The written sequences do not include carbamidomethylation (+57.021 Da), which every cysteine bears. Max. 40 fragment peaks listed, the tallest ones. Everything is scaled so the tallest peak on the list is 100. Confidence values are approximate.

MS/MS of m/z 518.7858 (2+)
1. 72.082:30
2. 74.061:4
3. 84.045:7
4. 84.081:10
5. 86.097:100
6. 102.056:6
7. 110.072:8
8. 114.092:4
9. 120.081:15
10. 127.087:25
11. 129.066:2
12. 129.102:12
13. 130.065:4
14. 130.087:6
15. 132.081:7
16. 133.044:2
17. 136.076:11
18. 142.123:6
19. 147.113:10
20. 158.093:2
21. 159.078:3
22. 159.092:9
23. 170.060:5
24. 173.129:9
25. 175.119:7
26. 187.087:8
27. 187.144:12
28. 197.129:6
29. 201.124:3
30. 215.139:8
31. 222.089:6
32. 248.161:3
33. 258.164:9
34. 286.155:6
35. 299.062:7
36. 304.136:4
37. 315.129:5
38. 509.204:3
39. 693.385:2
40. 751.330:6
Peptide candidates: {"ITENALFTK": "99%"}
Monoisotopic mass: 1035.5601 Da; Bonds covered: 4 of 8; Taxon: Sordaria macrospora; Measured neutral mass: 1035.557 Da; Residues whose order the peaks leave open: I1-T2, N4-F7
Matched peaks: 86.097 -> imm(L/I), 120.081 -> imm(F), 187.144 -> a(2), 129.102 -> y(1)-H2O, 84.081 -> imm(K-NH3), 147.113 -> y(1), 215.139 -> b(2), 84.045 -> imm(E-H2O), 197.129 -> b(2)-H2O, 130.087 -> y(1)-NH3, 102.056 -> imm(E), 315.129 -> int ENA, 74.061 -> imm(T), 248.161 -> y(2), 693.385 -> y(6)

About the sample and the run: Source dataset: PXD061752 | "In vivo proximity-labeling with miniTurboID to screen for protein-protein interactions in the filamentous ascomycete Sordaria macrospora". Origin (species): Sordaria macrospora. Recorded for this sample: material: mycelium, biotin affinity-enriched proteins; medium: Biomalt maize medium. Digested with trypsin. The mass spectrometer was Q Exactive HF. Fragment m/z values are singly charged equivalents where a charge could be assigned, and as recorded otherwise.